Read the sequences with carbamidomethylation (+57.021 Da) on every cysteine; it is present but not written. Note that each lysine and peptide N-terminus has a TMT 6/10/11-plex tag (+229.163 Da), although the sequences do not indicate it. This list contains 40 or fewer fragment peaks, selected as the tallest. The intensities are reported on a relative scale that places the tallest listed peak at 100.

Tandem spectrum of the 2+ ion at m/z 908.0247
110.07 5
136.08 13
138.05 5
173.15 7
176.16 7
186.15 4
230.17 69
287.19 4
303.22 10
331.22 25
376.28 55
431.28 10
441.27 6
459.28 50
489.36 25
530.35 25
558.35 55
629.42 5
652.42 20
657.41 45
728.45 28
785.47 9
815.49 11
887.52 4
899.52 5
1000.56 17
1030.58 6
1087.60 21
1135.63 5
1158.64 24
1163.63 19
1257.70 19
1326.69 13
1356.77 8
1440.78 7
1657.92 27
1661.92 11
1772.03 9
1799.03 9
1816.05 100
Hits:
- TQVVAGTNYYIK | near certain, 99%
Modifications: only the fixed ones | Chemical formula: C78[13C]8H137N17[15N]2O23 | Precursor mass error: +0.3 ppm | Matched intensity: 74% | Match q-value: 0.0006 | Protein match: Cystatin-A (CSTA, P01040) | Location: 45-56 | Order taken from the database: T7-N8
Assignments: 376.28 is y1+, 489.36 is y2+, 652.42 is y3+, 815.49 is y4+, 1030.58 is y6+, 1087.60 is y7+, 1158.64 is y8+, 1257.70 is y9+, 1356.77 is y10+, 331.22 is b1+, 459.28 is b2+, 558.35 is b3+, 657.41 is b4+, 728.45 is b5+, 785.47 is b6+, 1000.56 is b8+, 1163.63 is b9+, 1326.69 is b10+, 441.27 is b2-H2O+, 303.22 is a1+, 431.28 is a2+, 530.35 is a3+, 629.42 is a4+, 1135.63 is a9+, 136.08 is imm Y, 230.17 is tag ion

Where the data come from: Species sampled: Homo sapiens. Sample conditions: material: esophageal biopsy; multiplexed: Barrett's esophagus, paired adjacent normal and non-Barrett's control biopsies. For digestion, trypsin was used. Data acquired on Q Exactive HF-X. Peaks come from MaxQuant's processed lists, in which most multiply charged fragments are given as 1+.